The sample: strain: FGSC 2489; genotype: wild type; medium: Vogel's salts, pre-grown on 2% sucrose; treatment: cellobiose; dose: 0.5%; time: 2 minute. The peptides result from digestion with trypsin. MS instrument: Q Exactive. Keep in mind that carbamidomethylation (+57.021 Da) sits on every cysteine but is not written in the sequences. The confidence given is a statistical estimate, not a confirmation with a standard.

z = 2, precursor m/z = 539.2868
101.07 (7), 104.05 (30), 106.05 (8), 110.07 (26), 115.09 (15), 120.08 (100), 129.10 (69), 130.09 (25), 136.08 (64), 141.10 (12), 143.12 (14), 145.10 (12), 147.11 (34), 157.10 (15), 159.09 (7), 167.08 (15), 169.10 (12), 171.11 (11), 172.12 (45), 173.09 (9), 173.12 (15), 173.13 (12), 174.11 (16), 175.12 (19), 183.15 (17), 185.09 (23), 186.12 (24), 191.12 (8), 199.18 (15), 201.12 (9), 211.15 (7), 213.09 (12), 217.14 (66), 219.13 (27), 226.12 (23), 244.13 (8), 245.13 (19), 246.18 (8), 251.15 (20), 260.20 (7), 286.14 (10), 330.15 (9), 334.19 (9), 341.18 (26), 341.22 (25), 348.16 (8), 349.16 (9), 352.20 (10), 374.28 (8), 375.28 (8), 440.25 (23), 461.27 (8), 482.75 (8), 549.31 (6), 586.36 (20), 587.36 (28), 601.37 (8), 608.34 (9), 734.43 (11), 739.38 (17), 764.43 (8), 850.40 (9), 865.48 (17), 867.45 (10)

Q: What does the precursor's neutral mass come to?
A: It comes to 1076.559 Da, via (m/z − 1.00728) × 2.

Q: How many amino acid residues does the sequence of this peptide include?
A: The peptide has 9 residues.

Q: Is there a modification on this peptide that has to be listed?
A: None to report.

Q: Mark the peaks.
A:
* 147.11 = y1 +K
* 260.20 = y2 +I
* 461.27 = y4 +SN
* 608.34 = y5 +F
* 739.38 = y6 +M
* 867.45 = y7 +Q
* 482.75 = y8^2 +P
* 211.15 = b2 +LP
* 129.10 = y1-H2O
* 130.09 = y1-NH3
* 183.15 = a2
* 101.07 = imm Q
* 104.05 = imm M
* 120.08 = imm F

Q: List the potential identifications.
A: LPQMFSNIK
Certainty: 90%

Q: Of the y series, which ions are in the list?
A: y1, y2, y4, y5, y6, y7 and y8.

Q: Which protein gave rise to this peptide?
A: Sec23/Sec24 family protein (NCU06868, Q7S0J9), residues 524 to 532.